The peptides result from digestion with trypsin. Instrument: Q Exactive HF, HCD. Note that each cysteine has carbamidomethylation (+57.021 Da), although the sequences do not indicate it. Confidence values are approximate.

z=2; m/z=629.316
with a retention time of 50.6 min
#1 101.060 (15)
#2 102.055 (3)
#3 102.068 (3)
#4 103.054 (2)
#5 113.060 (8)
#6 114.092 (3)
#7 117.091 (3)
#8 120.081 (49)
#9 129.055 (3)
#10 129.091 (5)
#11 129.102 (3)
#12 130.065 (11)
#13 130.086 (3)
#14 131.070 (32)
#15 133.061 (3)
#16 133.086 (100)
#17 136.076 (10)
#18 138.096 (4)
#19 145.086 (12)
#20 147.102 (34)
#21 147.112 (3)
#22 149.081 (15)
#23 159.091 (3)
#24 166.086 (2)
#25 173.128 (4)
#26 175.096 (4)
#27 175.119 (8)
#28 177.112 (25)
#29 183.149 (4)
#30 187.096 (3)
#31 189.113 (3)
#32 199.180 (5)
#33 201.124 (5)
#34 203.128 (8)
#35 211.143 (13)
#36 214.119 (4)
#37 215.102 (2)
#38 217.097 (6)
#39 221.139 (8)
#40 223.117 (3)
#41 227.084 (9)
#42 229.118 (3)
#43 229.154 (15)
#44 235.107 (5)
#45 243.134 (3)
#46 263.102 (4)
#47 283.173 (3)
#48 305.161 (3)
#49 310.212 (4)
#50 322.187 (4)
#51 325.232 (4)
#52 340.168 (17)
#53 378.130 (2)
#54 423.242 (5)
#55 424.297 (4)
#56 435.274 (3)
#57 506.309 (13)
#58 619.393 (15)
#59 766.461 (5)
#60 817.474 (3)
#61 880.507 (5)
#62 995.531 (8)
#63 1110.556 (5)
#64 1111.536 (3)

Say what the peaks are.
175.119	y1 +R
322.187	y2 +F
435.274	y3 +L
506.309	y4 +A
619.393	y5 +I
766.461	y6 +F
880.507	y7 +N
995.531	y8 +D
1110.556	y9 +D
263.102	b2 +FD
378.130	b3 +D
305.161	y2-NH3
235.107	a2
120.081	immonium F

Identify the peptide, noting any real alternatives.
1. FDDNFIALFR, 0.99

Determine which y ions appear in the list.
y1, y2, y3, y4, y5, y6, y7, y8 and y9.

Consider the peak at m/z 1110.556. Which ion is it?
The ion y9 accounts for m/z 1110.556: the last 9 residues (DDNFIALFR), charge 1+.

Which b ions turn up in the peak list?
b2 and b3.